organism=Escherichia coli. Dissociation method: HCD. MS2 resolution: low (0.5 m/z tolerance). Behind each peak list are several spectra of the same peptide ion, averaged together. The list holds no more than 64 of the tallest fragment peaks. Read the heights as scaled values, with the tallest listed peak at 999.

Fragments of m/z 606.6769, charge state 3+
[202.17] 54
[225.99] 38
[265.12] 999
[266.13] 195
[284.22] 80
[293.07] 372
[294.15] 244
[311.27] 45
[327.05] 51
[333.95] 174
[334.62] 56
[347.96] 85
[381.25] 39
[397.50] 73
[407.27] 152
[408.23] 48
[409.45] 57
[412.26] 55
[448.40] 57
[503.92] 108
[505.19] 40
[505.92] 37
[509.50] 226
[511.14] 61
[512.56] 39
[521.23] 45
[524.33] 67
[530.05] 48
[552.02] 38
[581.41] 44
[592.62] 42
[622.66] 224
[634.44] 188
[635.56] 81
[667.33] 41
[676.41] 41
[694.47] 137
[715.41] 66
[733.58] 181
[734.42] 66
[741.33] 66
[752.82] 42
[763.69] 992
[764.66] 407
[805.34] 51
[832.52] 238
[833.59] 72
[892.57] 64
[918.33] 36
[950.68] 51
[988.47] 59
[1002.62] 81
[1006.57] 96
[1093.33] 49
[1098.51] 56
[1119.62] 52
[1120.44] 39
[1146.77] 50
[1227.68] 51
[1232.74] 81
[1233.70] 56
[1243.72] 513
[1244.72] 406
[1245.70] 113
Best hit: YEPGKPGSGIVVNILFK (very high)
Modifications: none | Monoisotopic mass: 1817.0087 Da | Cleavages seen: 9 of 16 | Protein match: Protein TonB (tonB, P02929) | Protein positions: 215-231
Fragment matches: 265.12 = a2, 293.07 = b2, 294.15 = y2, 407.27 = y3, 408.23 = y3 M+1, 509.50 = y15^3, 622.66 = y12^2, 634.44 = y5, 635.56 = y5 M+1, 733.58 = y6, 734.42 = y6 M+1, 763.69 = y15^2, 832.52 = y7, 833.59 = y7 M+1, 1002.62 = y9, 1146.77 = y11, 1243.72 = y12, 1244.72 = y12 M+1